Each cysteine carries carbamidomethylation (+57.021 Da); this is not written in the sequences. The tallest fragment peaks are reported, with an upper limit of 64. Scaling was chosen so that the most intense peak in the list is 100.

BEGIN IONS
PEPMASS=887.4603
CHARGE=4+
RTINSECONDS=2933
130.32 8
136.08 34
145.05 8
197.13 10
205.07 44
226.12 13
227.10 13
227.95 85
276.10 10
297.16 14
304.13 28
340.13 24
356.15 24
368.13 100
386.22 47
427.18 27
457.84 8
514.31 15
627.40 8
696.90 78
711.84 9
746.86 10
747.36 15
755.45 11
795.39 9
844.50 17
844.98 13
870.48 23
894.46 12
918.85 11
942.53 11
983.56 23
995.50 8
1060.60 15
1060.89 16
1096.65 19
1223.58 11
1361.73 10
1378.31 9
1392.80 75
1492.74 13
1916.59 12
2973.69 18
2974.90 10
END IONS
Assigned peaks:
368.13,b3
696.90,y13^2
1392.80,y13
386.22,y4
205.07,b2
136.08,Imm-Y
304.13,b3-CH4SO
427.18,int(PEEA)
356.15,int(PEE)
340.13,a3
870.48,y8
983.56,y9
1096.65,y10
844.50,y16^2
514.31,y5
297.16,int(PQA)
226.12,int(PQ)
227.10,int(PE)
942.53,y19-NH3^2
755.45,y7
197.13,int(PV)
627.40,y6
Proposed peptide: M[+15.9949]GYPEEAPYDAIHVGAAAPVVPQALIDQLKPGGR
Chance of being right: 90%
Other contenders: nothing close
Elemental formula: C159H248N42O48S; Calculated monoisotopic mass: 3545.7977 Da; Precursor error: +4.1 ppm

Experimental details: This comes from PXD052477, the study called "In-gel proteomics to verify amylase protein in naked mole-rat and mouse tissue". Species in the dataset: Mus musculus and Heterocephalus glaber. Conditions of this sample: extract: in-gel tryptic digest. Digestion enzyme: trypsin. For these measurements the instrument was Orbitrap Exploris 480 and fragmentation was done by HCD.